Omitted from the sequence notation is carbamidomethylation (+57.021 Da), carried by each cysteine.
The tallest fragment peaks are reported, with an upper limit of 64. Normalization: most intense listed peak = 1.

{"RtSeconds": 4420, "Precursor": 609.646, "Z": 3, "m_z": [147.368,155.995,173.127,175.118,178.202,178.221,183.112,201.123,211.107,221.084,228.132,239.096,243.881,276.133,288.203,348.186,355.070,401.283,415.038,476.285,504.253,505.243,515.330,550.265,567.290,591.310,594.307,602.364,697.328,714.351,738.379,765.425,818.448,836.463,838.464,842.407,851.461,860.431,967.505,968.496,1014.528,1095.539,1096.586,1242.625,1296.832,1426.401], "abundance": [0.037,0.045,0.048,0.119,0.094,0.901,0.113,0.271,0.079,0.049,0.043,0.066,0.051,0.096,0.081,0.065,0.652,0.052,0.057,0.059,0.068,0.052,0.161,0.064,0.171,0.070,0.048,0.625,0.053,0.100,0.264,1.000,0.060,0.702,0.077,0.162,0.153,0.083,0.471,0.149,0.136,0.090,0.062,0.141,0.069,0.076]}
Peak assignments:
175.12 y(1)
288.20 y(2)
401.28 y(3)
515.33 y(4)
602.36 y(5)
765.43 y(6)
836.46 y(7)
967.51 y(8)
1242.63 y(10)
860.43 b(6)
818.45 y(7)-H2O
211.11 b(2)-H2O
567.29 b(4)-H2O
714.35 b(5)-H2O
842.41 b(6)-H2O
201.12 a(2)
228.13 int(NL)
276.13 int(FQ)
504.25 int(NK(+114.04)F)
Possible identities:
1. EVNK(+114.04)FQMAYSNLLR 0.99
PTMs: a diglycine remnant of ubiquitin on K4; Formula: C80H127N23O24S; Explained intensity: 55%; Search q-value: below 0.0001; Observed mass: 1825.916 Da; Order not shown by the fragments: E1-K4, F5-Q6

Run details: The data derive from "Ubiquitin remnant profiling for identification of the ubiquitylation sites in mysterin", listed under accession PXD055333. The origin of the sample is Homo sapiens. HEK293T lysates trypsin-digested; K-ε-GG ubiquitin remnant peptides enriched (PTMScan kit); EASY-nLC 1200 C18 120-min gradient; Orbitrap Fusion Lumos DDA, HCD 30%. Recorded for this sample: strain: HEK293T; material: cells; genotype: mysterin RING finger mutant (H4014N) overexpression; extract: K-ε-GG ubiquitin remnant peptide enrichment. Proteolysis: trypsin. Spectra were recorded on Orbitrap Fusion Lumos using HCD fragmentation.